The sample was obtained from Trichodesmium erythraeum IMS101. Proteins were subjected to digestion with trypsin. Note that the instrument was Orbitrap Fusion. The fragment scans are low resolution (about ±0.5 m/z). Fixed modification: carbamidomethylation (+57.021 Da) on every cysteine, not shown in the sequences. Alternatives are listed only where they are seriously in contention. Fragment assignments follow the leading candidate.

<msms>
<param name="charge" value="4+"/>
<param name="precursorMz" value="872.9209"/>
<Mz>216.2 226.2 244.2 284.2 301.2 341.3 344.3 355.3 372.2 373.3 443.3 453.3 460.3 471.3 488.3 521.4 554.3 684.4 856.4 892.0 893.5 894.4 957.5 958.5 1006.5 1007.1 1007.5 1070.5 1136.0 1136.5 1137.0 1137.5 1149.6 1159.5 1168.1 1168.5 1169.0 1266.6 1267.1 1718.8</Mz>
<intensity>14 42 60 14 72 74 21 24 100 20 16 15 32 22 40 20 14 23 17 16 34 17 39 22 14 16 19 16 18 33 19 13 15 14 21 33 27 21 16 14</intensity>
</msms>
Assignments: 521.4 -> y4, 856.4 -> y7 +GYD, 957.5 -> y8 +T, 1070.5 -> y9 +I, 1168.5 -> y21^2+, 893.5 -> y24^3+ +FPV, 1007.1 -> y27^3+ +PQD, 244.2 -> b2 +NE, 301.2 -> b3 +G, 372.2 -> b4 +A, 471.3 -> b5 +V, 1267.1 -> b24^2+, 226.2 -> b2-H2O, 284.2 -> b3-NH3, 355.3 -> b4-NH3, 453.3 -> b5-H2O, 1136.5 -> b11-H2O, 216.2 -> a2, 344.3 -> a4, 443.3 -> a5, 373.3 -> b4 M+1
Possible sequences:
- NEGAVPQDFPVPFAHTPSFVGSHITGYDNM[+15.9949]LK 90%
PTMs: oxidation on M30
Formula: C158H230N40O48S
Theoretical neutral mass: 3487.6507 Da
Mass error: +1.1 ppm
Intensity explained: 60%
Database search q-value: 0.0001
Source protein: Nitrogenase molybdenum-iron protein beta chain (nifK, O84930)
Residues: 170-201
Taxon: Trichodesmium erythraeum
Measured neutral mass: 3487.654 Da
Stretches of unproven order: N1-E2, P6-D8, F9-V11, P12-H23, G26-D28, N29-K32